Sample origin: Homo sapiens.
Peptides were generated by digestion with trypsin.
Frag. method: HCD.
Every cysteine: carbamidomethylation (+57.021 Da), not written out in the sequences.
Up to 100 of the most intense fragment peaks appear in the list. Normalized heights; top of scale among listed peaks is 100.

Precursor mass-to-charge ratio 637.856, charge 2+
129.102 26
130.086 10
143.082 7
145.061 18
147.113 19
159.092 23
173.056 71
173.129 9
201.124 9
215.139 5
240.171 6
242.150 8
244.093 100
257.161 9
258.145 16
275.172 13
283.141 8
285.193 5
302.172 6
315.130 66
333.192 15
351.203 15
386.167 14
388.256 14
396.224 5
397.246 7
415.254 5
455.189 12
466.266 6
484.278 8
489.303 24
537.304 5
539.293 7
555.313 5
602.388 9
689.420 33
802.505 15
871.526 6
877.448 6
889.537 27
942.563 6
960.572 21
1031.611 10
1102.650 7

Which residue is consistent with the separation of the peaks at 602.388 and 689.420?
Observed 87.032, residue mass 87.032, matched to serine (S).

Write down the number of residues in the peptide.
Peptide length = 12 residues.

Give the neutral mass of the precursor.
Multiplying (m/z − 1.00728) by 2 gives a neutral mass of 1273.697 Da.

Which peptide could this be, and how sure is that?
- (carb)-EAAASLSLTLQK (prob. 90%)

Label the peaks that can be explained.
147.113 [y1], 275.172 [y2], 388.256 [y3], 489.303 [y4], 602.388 [y5], 689.420 [y6], 802.505 [y7], 889.537 [y8], 960.572 [y9], 1031.611 [y10], 1102.650 [y11], 173.056 [b1], 244.093 [b2], 315.130 [b3], 386.167 [b4], 129.102 [y1-H2O], 130.086 [y1-NH3], 257.161 [y2-H2O], 258.145 [y2-NH3], 871.526 [y8-H2O], 942.563 [y9-H2O], 455.189 [b5-H2O], 145.061 [a1], 143.082 [internal-AA], 173.129 [internal-SL-CO], 201.124 [internal-SL], 215.139 [internal-LT], 242.150 [internal-LQ], 302.172 [internal-SLT], 415.254 [internal-LSLT]

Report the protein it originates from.
SUN domain-containing protein 2 (SUN2, Q9UH99), residues 506 to 517.

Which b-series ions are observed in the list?
b1, b2, b3 and b4.

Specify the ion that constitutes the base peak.
The signal at m/z 244.093 is annotated b2: the first 2 residues (EA), charge 1+.